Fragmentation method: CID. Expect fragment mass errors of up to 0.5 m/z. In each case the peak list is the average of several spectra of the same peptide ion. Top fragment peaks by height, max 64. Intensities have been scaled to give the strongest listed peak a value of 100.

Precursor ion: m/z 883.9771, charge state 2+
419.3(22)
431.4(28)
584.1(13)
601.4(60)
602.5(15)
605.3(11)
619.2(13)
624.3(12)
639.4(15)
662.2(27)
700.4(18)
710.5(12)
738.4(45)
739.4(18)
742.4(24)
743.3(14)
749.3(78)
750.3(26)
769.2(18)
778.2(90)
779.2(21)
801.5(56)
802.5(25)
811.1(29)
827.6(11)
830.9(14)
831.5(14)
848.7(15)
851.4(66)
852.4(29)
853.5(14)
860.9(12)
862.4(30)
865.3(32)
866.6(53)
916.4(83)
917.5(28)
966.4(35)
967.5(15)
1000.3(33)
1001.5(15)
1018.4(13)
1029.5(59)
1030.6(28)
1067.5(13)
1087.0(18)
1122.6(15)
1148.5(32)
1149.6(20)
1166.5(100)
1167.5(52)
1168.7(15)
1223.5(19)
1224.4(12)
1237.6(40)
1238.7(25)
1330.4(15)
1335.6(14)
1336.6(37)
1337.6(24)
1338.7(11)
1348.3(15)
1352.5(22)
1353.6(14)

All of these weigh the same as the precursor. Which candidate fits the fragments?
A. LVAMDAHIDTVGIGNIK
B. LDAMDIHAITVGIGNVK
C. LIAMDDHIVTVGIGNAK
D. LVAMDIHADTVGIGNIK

A.

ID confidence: very high
Labelled peaks: 601.4 = y6 | 602.5 = y6 isotope | 700.4 = y7 | 738.4 = b7 | 739.4 = b7 isotope | 742.4 = y14 2+ | 778.2 = y15 2+ | 801.5 = y8 | 802.5 = y8 isotope | 827.6 = y16 2+ | 851.4 = b8 | 852.4 = b8 isotope | 916.4 = y9 | 917.5 = y9 isotope | 966.4 = b9 | 967.5 = b9 isotope | 1029.5 = y10 | 1030.6 = y10 isotope | 1067.5 = b10 | 1148.5 = b11-H2O | 1166.5 = y11 or b11 | 1223.5 = b12 | 1224.4 = b12 isotope | 1237.6 = y12 | 1238.7 = y12 isotope | 1335.6 = y13-NH3 | 1336.6 = b13 | 1337.6 = b13 isotope